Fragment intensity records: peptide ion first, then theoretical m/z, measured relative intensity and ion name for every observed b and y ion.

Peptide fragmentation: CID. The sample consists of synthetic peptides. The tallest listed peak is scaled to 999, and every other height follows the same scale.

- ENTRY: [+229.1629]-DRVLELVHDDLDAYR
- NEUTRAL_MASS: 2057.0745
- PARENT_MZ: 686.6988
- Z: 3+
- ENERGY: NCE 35
Ion m/z    Rel. Int.  label
--------------------------------
251.153    10         b2^2
338.182    30         y2
345.197    60         b1
357.229    30         b4^2
409.219    450        y3
421.750    230        b5^2
434.196    20         y7^2
478.292    140        b6^2
501.298    20         b2
502.725    260        y8^2
524.246    60         y4
527.827    220        b7^2
552.259    40         y9^2
596.356    280        b8^2
600.367    20         b3
608.801    60         y10^2
637.330    440        y5
653.869    719        b9^2
673.323    30         y11^2
711.383    649        b10^2
713.451    60         b4
752.357    330        y6
767.925    130        b11^2
825.438    999        b12^2
842.493    90         b5
857.450    120        y14^2
860.957    170        b13^2
867.384    320        y7
942.489    160        b14^2
955.577    100        b6
1004.443   190        y8
1054.646   290        b7
1103.512   30         y9
1216.596   50         y10
1306.732   20         b9
//

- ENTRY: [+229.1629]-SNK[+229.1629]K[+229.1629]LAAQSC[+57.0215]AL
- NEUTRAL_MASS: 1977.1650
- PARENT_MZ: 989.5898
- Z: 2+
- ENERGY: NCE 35
Ion m/z    Rel. Int.  label
--------------------------------
363.170    10         y3
431.245    40         b2
578.260    40         y5
649.297    40         y6
665.445    609        b6^2
700.963    509        b7^2
720.334    10         y7
764.993    999        b8^2
774.471    70         y10^2
788.503    90         b3
808.509    320        b9^2
831.492    60         y11^2
833.419    50         y8
888.524    899        b10^2
924.042    889        b11^2
1145.761   100        b4
1190.677   70         y9
1258.845   170        b5
1329.882   150        b6
1400.919   110        b7
1528.978   30         b8
1547.934   10         y10
1616.010   20         b9
1661.977   30         y11
//

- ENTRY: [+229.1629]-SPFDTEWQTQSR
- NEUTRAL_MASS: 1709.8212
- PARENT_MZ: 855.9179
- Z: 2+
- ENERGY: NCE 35
Ion m/z    Rel. Int.  label
--------------------------------
317.202    190        b1
390.210    10         y3
491.257    40         y4
561.323    30         b3
619.316    50         y5
676.350    889        b4
697.820    40         y11^2
777.398    50         b5
805.395    290        y6
906.441    220        b6
934.438    50         y7
1035.485   999        y8
1092.520   80         b7
1150.512   80         y9
1220.578   100        b8
1297.581   20         y10
1321.626   20         b9
1394.634   480        y11
1449.685   20         b10
1536.717   30         b11
//

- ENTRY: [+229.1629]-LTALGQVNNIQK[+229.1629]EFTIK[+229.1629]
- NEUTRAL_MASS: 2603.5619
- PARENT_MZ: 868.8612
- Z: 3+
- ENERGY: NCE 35
Ion m/z    Rel. Int.  label
--------------------------------
343.254    210        b1
376.276    370        y1
444.302    160        b2
489.360    160        y2
515.339    360        b3
590.407    230        y3
612.392    140        y6^2
628.423    420        b4
676.421    190        y7^2
685.445    160        b5
732.963    110        y8^2
737.476    380        y4
789.985    100        y9^2
813.503    300        b6
847.006    420        y10^2
870.033    40         b12^2
896.540    250        y11^2
912.572    200        b7
934.554    290        b13^2
960.570    150        y12^2
989.080    470        y13^2
1008.088   140        b14^2
1026.615   100        b8
1045.622   320        y14^2
1058.612   170        b15^2
1081.141   210        y15^2
1115.154   120        b16^2
1131.665   440        y16^2
1140.657   130        b9
1223.776   999        y6
1253.741   100        b10
1351.835   110        y7
1381.800   70         b11
1464.919   30         y8
1578.962   40         y9
1693.005   40         y10
1792.073   10         y11
//